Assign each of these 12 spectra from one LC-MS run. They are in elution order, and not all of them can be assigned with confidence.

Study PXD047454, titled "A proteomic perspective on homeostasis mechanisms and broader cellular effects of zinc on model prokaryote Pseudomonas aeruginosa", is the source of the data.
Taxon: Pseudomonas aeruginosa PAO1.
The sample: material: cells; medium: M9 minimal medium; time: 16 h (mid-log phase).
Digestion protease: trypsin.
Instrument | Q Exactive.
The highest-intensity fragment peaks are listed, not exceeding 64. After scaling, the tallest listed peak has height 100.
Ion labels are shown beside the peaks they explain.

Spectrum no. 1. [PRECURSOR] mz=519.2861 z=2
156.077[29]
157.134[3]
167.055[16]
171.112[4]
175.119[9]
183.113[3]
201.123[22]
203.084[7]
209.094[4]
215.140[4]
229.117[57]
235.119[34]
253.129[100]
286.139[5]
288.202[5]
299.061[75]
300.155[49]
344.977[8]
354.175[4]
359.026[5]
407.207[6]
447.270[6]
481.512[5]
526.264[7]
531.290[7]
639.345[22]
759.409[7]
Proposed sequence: no confident match

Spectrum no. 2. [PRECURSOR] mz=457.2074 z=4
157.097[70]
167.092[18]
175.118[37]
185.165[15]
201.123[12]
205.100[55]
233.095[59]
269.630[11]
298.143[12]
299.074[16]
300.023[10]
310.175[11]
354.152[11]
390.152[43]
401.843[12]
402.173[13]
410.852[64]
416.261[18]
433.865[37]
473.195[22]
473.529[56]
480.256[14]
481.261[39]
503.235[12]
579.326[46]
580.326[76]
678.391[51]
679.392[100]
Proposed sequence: no reliable match

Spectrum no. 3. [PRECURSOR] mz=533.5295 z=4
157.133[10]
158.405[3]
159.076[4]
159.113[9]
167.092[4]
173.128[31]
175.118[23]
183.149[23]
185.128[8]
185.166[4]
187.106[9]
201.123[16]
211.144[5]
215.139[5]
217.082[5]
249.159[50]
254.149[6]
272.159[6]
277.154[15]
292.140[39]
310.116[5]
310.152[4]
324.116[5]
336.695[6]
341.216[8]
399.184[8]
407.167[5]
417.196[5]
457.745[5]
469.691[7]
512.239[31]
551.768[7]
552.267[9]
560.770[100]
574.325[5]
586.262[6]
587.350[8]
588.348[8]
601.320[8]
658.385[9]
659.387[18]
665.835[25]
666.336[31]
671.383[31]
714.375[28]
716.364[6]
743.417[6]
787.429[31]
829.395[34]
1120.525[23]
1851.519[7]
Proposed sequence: no reliable match

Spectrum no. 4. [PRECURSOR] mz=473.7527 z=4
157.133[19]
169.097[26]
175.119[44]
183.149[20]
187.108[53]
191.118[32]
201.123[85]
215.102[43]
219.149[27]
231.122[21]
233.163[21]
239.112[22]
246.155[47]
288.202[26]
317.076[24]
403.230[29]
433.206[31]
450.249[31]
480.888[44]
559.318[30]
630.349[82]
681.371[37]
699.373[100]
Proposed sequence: no reliable match

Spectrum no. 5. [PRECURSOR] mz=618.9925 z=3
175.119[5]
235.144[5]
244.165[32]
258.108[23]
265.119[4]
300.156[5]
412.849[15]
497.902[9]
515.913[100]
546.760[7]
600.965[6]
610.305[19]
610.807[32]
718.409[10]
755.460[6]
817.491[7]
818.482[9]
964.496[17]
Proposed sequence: no peptide assigned

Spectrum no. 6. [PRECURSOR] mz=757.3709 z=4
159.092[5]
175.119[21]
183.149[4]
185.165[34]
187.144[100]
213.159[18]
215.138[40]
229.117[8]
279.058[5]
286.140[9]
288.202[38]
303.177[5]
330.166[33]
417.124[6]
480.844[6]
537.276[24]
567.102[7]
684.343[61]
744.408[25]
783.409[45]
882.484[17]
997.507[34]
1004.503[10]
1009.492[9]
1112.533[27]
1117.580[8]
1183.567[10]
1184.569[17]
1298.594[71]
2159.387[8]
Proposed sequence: unidentified

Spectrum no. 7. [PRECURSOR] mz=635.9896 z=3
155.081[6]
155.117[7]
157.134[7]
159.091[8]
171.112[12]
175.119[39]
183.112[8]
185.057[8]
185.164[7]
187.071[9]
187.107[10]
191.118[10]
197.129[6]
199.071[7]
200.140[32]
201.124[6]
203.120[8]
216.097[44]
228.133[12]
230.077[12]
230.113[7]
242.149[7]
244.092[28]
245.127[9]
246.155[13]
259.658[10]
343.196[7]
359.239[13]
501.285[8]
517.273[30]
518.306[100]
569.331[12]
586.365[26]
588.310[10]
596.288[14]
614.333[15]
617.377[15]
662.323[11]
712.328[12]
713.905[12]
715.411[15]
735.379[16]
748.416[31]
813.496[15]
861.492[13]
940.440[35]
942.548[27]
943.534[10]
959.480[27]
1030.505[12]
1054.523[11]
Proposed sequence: no peptide assigned

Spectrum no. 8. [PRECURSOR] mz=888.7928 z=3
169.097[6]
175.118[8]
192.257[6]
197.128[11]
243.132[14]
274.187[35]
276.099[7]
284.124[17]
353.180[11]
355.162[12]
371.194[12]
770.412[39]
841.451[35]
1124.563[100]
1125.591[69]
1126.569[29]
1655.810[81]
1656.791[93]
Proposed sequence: none found

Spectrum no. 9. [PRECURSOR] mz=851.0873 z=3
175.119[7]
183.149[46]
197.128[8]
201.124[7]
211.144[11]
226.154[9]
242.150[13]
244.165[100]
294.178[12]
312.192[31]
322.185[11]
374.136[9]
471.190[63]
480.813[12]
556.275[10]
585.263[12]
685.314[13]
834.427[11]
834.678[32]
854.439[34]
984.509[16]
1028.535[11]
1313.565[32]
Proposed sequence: not identified

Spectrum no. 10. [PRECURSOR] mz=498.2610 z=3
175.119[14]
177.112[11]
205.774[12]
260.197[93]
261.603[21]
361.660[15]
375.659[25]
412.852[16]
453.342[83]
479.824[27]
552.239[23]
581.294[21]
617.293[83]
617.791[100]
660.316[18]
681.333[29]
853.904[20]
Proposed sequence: unidentified

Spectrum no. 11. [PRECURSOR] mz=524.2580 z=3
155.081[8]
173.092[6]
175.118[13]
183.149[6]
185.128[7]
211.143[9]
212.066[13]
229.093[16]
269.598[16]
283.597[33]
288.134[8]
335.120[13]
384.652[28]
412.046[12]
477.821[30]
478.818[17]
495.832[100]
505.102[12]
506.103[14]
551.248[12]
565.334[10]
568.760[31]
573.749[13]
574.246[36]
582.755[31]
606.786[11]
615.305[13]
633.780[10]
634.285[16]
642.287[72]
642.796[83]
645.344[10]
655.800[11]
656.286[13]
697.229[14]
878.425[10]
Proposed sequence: no confident match

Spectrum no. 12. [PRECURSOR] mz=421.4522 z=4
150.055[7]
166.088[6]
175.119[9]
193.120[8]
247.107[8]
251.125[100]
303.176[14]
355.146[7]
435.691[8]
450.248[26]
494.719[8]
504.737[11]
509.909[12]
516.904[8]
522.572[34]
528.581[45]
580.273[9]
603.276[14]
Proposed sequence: no confident match